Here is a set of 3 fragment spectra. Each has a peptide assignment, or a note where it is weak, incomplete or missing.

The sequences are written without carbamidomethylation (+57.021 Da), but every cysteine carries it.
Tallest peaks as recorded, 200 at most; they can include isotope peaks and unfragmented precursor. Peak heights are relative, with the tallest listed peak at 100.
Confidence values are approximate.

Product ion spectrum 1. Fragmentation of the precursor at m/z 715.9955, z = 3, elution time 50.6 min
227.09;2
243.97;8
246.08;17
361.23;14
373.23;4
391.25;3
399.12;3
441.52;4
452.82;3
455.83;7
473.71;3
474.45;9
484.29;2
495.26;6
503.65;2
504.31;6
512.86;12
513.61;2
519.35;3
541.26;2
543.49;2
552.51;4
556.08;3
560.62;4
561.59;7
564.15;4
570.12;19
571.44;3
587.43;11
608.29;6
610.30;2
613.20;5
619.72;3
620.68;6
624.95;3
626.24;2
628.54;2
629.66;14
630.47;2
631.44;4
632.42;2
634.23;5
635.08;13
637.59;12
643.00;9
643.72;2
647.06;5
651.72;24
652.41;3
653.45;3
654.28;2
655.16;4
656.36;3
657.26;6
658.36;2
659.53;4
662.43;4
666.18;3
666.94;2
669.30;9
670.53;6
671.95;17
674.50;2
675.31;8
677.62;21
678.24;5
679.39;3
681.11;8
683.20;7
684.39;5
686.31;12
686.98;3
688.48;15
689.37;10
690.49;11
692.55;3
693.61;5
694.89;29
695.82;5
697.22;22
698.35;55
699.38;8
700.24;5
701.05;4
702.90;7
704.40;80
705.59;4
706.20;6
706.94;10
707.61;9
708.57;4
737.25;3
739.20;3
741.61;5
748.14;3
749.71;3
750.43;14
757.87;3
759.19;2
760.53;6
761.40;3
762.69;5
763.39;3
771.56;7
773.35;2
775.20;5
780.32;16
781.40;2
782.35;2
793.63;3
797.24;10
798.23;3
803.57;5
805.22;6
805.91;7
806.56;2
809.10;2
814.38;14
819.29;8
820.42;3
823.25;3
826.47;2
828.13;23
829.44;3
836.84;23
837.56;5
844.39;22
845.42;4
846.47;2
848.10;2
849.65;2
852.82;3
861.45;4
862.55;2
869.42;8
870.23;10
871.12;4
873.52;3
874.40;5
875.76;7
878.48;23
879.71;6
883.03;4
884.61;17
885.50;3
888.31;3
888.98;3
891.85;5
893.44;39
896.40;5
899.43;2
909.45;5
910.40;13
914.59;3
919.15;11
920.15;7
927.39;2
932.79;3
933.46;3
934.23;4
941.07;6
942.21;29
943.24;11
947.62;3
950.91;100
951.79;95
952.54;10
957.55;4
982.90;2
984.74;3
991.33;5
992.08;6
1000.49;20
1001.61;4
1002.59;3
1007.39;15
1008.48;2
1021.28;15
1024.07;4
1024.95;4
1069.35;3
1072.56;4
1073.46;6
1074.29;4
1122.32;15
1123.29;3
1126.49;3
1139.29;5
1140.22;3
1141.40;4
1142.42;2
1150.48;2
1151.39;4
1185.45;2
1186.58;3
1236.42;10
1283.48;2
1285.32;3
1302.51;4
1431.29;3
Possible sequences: no reliable match

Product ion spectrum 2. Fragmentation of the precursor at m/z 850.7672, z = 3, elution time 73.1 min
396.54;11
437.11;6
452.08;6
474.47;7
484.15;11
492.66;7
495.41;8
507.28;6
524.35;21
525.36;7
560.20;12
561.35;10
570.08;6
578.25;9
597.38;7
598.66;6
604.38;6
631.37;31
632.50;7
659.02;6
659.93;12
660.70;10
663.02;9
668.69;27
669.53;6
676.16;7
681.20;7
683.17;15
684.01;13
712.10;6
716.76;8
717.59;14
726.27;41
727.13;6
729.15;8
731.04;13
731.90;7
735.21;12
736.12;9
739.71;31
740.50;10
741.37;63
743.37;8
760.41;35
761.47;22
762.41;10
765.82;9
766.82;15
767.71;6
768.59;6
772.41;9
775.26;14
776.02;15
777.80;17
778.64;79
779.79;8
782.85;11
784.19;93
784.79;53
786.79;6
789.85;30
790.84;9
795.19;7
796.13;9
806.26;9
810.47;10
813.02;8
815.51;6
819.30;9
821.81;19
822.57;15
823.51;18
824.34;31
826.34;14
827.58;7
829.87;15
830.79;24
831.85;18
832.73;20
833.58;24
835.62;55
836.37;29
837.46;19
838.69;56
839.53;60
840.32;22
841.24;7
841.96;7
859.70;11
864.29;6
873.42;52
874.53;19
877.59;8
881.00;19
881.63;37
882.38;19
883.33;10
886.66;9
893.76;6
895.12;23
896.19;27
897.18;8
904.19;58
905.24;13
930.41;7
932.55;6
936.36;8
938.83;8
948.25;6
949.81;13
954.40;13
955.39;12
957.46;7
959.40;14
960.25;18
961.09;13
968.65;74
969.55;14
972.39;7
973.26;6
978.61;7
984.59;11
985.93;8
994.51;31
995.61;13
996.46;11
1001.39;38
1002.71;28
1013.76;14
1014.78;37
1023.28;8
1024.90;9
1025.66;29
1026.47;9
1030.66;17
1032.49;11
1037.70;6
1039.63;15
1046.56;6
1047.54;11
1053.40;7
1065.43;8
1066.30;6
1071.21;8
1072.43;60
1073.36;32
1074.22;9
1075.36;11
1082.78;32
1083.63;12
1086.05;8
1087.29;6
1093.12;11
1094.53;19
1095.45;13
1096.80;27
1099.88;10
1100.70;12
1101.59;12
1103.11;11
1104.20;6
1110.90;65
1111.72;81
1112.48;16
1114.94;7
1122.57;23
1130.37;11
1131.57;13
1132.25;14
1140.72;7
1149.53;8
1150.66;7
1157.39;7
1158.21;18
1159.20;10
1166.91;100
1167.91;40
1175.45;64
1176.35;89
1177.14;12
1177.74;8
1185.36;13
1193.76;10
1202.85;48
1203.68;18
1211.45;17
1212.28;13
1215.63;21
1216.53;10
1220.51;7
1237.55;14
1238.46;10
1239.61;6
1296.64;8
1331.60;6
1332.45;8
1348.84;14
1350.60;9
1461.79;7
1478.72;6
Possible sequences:
  SLEGDLEDLKDQIAQLEASLAAAK with a sodium ion in place of a proton (+21.982 Da) (unlocalised), probability 0.90
Explained peaks:
| m/z | ion |
|---|---|
| 484.15 | b5-H2O |
| 560.20 | y6 |
| 631.37 | y7 |
| 632.50 | y7 iso1 |
| 726.27 | b7-H2O |
| 727.13 | b7-H2O iso1 |
| 739.71 | b13++ |
| 741.37 | y21+++ |
| 760.41 | y8 |
| 761.47 | y8 iso1 |
| 775.26 | b14++ |
| 784.19 | y22+++ |
| 835.62 | y16++ |
| 839.53 | b15++ |
| 873.42 | y9 |
| 874.53 | y9 iso1 |
| 904.19 | y17++ |
| 968.65 | y18++ |
| 994.51 | b9 |
| 995.61 | b9 iso1 |
| 1001.39 | y10 |
| 1024.90 | y19++ |
| 1039.63 | b19++ |
| 1072.43 | y11 |
| 1073.36 | y11 iso1 |
| 1082.78 | y20++ |
| 1110.90 | y21++ |
| 1122.57 | b10 or b21-H2O++ |
| 1131.57 | b21++ |
| 1166.91 | b22++ |
| 1175.45 | y22++ |
| 1202.85 | b23++ |
| 1220.51 | b11-NH3 |
| 1237.55 | b11 |
| 1238.46 | b11 iso1 |
| 1478.72 | b13 |

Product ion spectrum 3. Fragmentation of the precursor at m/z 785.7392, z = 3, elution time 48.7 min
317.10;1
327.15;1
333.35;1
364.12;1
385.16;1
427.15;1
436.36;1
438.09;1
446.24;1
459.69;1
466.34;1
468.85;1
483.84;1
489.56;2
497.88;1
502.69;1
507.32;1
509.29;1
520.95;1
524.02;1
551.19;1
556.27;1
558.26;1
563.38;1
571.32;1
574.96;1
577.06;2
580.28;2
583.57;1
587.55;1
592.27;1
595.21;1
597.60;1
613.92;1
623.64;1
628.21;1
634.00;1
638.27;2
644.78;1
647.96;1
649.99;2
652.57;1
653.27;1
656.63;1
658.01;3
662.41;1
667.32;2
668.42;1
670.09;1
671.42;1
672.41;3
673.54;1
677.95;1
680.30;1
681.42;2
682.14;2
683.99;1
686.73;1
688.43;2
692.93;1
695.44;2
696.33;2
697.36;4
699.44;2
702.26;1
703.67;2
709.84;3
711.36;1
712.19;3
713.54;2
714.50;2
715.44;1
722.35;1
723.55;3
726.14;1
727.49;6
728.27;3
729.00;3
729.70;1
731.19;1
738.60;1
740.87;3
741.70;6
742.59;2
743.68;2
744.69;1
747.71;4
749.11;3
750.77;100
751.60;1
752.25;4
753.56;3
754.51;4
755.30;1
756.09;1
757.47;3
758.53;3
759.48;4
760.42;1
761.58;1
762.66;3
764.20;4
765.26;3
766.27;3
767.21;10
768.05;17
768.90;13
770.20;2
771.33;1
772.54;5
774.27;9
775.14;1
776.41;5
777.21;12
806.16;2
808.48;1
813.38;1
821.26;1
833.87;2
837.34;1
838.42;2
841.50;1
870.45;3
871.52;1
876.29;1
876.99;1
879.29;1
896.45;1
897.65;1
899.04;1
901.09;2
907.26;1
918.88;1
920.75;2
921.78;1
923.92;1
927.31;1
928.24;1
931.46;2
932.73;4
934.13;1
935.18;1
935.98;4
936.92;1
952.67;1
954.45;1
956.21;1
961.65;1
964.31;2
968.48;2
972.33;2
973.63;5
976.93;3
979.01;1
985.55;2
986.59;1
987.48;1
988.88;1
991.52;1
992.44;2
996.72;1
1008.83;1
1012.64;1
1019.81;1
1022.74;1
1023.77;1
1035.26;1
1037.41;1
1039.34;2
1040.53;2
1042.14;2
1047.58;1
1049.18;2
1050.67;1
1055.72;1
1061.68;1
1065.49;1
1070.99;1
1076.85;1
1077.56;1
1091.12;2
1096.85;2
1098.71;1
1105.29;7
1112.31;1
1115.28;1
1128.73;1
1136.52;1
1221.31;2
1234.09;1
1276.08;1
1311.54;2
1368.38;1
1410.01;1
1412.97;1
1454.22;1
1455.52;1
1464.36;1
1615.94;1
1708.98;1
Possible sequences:
  DIFDQLAKSLAPSIHGHDYVK with an M+1 precursor, probability 0.35
  DIFDQ(+0.98)LAKSLAPSIHGHDYVK, probability 0.10
A deamidated peptide is hard to tell from a heavier isotope of the unmodified one.
Explained peaks, assuming the first:
| m/z | ion |
|---|---|
| 750.77 | b14++ |
| 767.21 | y14-H2O++ |
| 776.41 | y14++ |
| 932.73 | y17++ |
| 968.48 | y8 |
| 973.63 | b18++ |

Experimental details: Species: Homo sapiens. Digestion was done with trypsin. Fragmentation mode: CID. Fragment m/z values are accurate only to about 0.5.